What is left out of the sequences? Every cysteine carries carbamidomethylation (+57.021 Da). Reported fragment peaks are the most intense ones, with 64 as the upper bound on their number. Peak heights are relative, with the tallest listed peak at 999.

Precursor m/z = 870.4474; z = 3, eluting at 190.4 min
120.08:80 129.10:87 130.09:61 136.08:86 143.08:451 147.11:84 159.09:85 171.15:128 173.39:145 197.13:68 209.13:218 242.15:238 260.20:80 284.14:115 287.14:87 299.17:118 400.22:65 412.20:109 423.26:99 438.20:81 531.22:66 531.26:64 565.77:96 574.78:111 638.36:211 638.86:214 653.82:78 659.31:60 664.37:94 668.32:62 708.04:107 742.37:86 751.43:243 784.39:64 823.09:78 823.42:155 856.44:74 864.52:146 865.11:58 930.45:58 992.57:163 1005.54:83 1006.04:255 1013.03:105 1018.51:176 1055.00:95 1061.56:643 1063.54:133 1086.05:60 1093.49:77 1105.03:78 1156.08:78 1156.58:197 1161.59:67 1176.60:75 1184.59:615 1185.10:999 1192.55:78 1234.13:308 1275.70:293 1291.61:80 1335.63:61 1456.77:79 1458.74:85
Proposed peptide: [Carbamyl]-VVGGEDARPHSWPWQISLQYLK [0.85]
Modifications: carbamylation on the N-terminus
Chemical formula: C120H177N33O33
Error: +0.7 ppm
Peak assignments:
120.08 80 ?
129.10 87 y1-H2O
130.09 61 y1-NH3
136.08 86 immonium Y
143.08 451 b1
147.11 84 y1
159.09 85 immonium W
171.15 128 ?
173.39 145 ?
197.13 68 ?
209.13 218 ?
242.15 238 b2
260.20 80 y2
284.14 115 ?
287.14 87 ?
299.17 118 b3
400.22 65 ?
412.20 109 int(PWQ)
423.26 99 y3
438.20 81 ?
531.22 66 ?
531.26 64 b10^2
565.77 96 b11-H2O^2
574.78 111 b11^2
638.36 211 y10^2
638.86 214 y10^2 M+1
653.82 78 ?
659.31 60 ?
664.37 94 ?
668.32 62 ?
708.04 107 ?
742.37 86 ?
751.43 243 y6
784.39 64 ?
823.09 78 y21^3
823.42 155 y21^3 M+1
856.44 74 ?
864.52 146 y7
865.11 58 ?
930.45 58 ?
992.57 163 y8
1005.54 83 y16^2
1006.04 255 ?
1013.03 105 ?
1018.51 176 ?
1055.00 95 ?
1061.56 643 ?
1063.54 133 ?
1086.05 60 ?
1093.49 77 ?
1105.03 78 ?
1156.08 78 y19^2
1156.58 197 y19^2 M+1
1161.59 67 ?
1176.60 75 ?
1184.59 615 y20^2
1185.10 999 y20^2 M+1
1192.55 78 ?
1234.13 308 y21^2
1275.70 293 y10
1291.61 80 ?
1335.63 61 ?
1456.77 79 ?
1458.74 85 ?

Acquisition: Recorded for this sample: organism: human gut microbiota; material: fecal microbes (stool). The proteins had been digested by trypsin. The measurements used Orbitrap Fusion as the mass spectrometer and HCD for fragmentation.